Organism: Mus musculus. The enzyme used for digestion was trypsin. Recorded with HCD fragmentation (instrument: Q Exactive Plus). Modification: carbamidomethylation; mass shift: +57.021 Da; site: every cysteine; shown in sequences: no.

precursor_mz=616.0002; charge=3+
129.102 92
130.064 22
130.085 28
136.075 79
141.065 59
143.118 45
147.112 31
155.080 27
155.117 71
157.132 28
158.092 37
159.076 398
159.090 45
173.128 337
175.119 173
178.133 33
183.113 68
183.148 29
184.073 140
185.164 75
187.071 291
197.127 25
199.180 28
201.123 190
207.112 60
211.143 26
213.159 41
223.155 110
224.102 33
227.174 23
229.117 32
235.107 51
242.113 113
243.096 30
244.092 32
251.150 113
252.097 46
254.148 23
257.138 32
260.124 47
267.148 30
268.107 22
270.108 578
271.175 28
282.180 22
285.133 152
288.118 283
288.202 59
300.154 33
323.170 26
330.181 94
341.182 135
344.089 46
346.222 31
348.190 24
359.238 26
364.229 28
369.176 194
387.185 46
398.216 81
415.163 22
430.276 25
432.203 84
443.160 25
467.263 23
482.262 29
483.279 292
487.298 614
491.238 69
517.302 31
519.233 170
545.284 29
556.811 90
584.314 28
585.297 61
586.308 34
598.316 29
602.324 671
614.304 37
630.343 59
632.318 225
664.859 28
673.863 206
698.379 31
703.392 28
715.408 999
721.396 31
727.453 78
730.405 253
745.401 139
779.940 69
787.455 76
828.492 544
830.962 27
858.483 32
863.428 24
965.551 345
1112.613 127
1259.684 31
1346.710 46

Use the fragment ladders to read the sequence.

The precursor appears at m/z 616.0002 with charge 3+; its neutral mass is 1844.979 Da.

The y ladder begins at 19.018 (water plus a proton) and is read from the C-terminus:
y1 175.119: +156.101 = R
y2 288.202: +113.083 = L/I
y3 359.238: +71.036 = A
y4 430.276: +71.038 = A
y5 487.298: +57.022 = G
y6 602.324: +115.026 = maybe D
y7 715.408: +113.084 = L/I
y8 828.492: +113.084 = L/I
y9 965.551: +137.059 = H
y10 1112.613: +147.062 = F
y11 1259.684: +147.071 = F
y12 1346.710: +87.026 = S
Between the last y ion and the whole peptide (MH+): 499.28 = a gap (residues unknown)

In the b series, reading runs from the N-terminus and begins at a proton (1.007):
b(n) 187.071: +186.064 = perhaps W, or A + D, or E + G (order unknown)
b(n) 288.118: +101.047 = T
b(n) 387.185: +99.067 = V

Across the two ladders, b 387.185 to the complement of y 1346.710: 113.10 = L/I

The steps fix <186.064>TVLSFFHLL<115.026>GAALR, where a mass stands for residues that they leave open. Leu and Ile weigh the same, so both are written L.

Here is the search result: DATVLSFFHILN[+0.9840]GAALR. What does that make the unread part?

DA weighs 186.064, for the gap of 186.064.
N[+0.9840] weighs 115.027, for the gap of 115.026.
Its calculated mass is 1844.978 Da, and the precursor gives 1844.979.

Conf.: 99%
Fragment ions: 158.09 = y1-NH3; 159.08 = a2; 173.13 = internal-TV-CO; 175.12 = y1; 183.11 = internal-TV-H2O; 185.16 = internal-VL-CO; 187.07 = b2; 199.18 = internal-IL-CO; 201.12 = internal-TV; 207.11 = internal-SF-CO; 213.16 = internal-VL; 223.16 = internal-HI-CO; 227.17 = internal-IL; 229.12 = internal-LN[+0.9840]; 235.11 = internal-SF; 244.09 = internal-N[+0.9840]GA; 251.15 = internal-HI; 257.14 = internal-FH-CO; 260.12 = a3; 270.11 = b3-H2O; 271.18 = y2-NH3; 285.13 = internal-FH; 288.12 = b3; 288.20 = y2; 330.18 = internal-LSF-H2O; 348.19 = internal-LSF; 359.24 = y3; 369.18 = b4-H2O; 387.19 = b4; 398.22 = internal-FHI; 430.28 = y4; 432.20 = internal-FFH; 482.26 = b5-H2O; 483.28 = y9++; 487.30 = y5; 519.23 = internal-SFFH; 545.28 = internal-FFHI; 556.81 = y10++; 585.30 = y6-NH3; 602.32 = y6; 630.34 = y11++; 664.86 = y12-H2O++; 673.86 = y12++; 698.38 = y7-NH3; 715.41 = y7; 721.40 = y13-H2O++; 730.41 = y13++; 779.94 = y14++; 828.49 = y8; 863.43 = b8-H2O; 965.55 = y9; 1112.61 = y10; 1259.68 = y11; 1346.71 = y12